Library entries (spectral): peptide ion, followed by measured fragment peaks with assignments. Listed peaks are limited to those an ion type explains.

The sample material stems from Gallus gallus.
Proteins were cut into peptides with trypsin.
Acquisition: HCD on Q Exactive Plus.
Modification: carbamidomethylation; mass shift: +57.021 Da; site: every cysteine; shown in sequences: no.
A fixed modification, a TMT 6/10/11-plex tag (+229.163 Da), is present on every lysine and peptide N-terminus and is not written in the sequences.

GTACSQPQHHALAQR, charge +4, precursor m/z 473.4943
101.071|24 [immonium Q]  110.071|87 [immonium H]  133.043|55 [immonium C(cam)]  175.118|23 [y1]
216.098|9 [internal-SQ]  226.118|20 [internal-QP]  230.170|8 [whole tag]  287.191|9 [b1]
348.200|26 [y6++]  353.192|9 [y9+++]  360.244|14 [a2]  363.177|13 [internal-PQH]
370.227|15 [b2-H2O]  374.213|18 [y3]  388.238|64 [b2]  416.730|33 [y7++]
431.279|27 [a3]  459.276|100 [b3]  487.297|26 [y4]  529.285|49 [y9++]
558.335|55 [y5]  584.800|15 [y10-NH3++]  591.309|18 [a4]  619.306|36 [b4]
688.328|13 [b5-H2O]  695.392|75 [y6]  706.337|13 [b5]  832.450|35 [y7]
1057.558|8 [y9]
Probability: 99%

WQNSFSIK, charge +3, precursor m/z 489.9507
120.081|60 [immonium F]  230.170|58 [whole tag]  376.275|100 [y1]  388.254|3 [a1]
416.248|14 [b1]  544.307|23 [b2]  576.390|40 [y3]  630.357|3 [a3]
658.350|21 [b3]  717.386|7 [a4]  723.459|7 [y4]  727.369|10 [b4-H2O]
745.381|14 [b4]  961.472|4 [b6-H2O]
Probability: 99%

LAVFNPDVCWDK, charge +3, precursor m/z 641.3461
120.081|60 [immonium F]  159.091|46 [immonium W]  230.170|78 [whole tag]  376.275|100 [y1]
414.289|44 [b2]  491.302|30 [y2]  513.360|18 [b3]  660.427|12 [b4]
677.380|16 [y3]  986.550|15 [b7]
Probability: 98%

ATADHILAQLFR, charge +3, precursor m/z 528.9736
101.071|5 [immonium Q]  110.071|90 [immonium H]  120.081|14 [immonium F]  158.092|5 [y1-NH3]
175.119|13 [y1]  200.102|4 [internal-AQ]  230.170|16 [whole tag]  301.207|6 [b1]
305.161|8 [y2-NH3]  313.185|6 [internal-LAQ]  322.186|4 [y2]  354.185|4 [b5-H2O++]
363.192|40 [b5++]  563.327|8 [y4]  588.317|100 [b4]  634.364|24 [y5]
707.363|4 [b5-H2O]  725.377|16 [b5]  747.448|55 [y6]  860.526|9 [y7]
Probability: 99%

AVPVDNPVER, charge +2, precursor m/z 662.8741
112.087|11 [immonium R-NH3]  158.092|14 [y1-NH3]  175.119|60 [y1]  230.170|100 [whole tag]
273.212|17 [a1]  301.207|53 [b1]  372.280|17 [a2]  400.275|43 [b2]
614.325|59 [y5]  711.423|26 [b5]  825.463|20 [b6]  925.473|45 [y8]
Probability: 99%

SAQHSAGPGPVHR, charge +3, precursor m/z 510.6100
110.071|100 [immonium H]  155.081|6 [internal-GP]  175.118|26 [y1]  230.170|5 [whole tag]
295.151|4 [y2-NH3]  312.178|5 [y2]  317.202|9 [b1]  327.180|17 [b4++]
361.692|18 [b5-H2O++]  370.697|23 [b5++]  388.233|9 [b2]  397.213|4 [b6-H2O++]
434.724|9 [b7++]  488.303|8 [a3]  508.298|8 [y4]  516.298|53 [b3]
565.316|10 [y5]  662.367|12 [y6]  719.401|23 [y7]  790.425|18 [y8]
877.456|15 [y9]
Probability: 99%